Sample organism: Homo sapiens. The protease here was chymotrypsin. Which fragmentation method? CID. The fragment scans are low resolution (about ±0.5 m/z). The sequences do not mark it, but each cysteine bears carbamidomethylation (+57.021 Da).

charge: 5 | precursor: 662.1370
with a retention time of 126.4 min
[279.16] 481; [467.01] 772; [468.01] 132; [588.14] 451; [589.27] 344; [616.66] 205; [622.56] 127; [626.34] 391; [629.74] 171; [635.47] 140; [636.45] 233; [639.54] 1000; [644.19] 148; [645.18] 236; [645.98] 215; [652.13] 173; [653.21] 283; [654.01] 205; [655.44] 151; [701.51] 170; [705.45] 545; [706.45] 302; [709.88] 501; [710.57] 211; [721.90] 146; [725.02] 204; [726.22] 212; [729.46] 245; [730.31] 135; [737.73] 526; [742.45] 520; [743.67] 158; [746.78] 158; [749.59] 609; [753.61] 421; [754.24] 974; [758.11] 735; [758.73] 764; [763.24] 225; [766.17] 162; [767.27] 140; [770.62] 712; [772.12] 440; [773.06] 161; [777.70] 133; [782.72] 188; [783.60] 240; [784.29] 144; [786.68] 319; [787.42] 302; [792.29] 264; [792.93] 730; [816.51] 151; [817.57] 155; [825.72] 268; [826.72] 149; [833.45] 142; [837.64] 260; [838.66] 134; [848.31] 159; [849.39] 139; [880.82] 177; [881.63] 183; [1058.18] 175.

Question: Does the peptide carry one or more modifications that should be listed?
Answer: No, nothing to report.

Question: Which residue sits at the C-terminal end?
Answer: The residue is tyrosine (Y).

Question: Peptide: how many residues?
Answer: A total of 28 residues.

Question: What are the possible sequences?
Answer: DNLEKETEGLRQEMSKDLEEVKAKVQPY (high, 99%)

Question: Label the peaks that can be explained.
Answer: 279.16 is y2, 705.45 is y6, 833.45 is y7, 467.01 is y8++, 709.88 is y12++, 817.57 is y14++, 783.60 is y20+++, 729.46 is b6, 772.12 is b13++, 837.64 is b14++, 880.82 is b15++, 749.59 is b19+++, 816.51 is y7-NH3, 706.45 is y6 M+1, 730.31 is b6 M+1

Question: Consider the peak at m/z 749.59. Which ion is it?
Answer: The peak at m/z 749.59 comes from b19+++, that is, the first 19 residues (DNLEKETEGLRQEMSKDLE), charge 3+.

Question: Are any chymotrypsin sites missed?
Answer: 3 left uncut: after L3, L10 and L18.

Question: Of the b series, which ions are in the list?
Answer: b6, b13, b14, b15 and b19.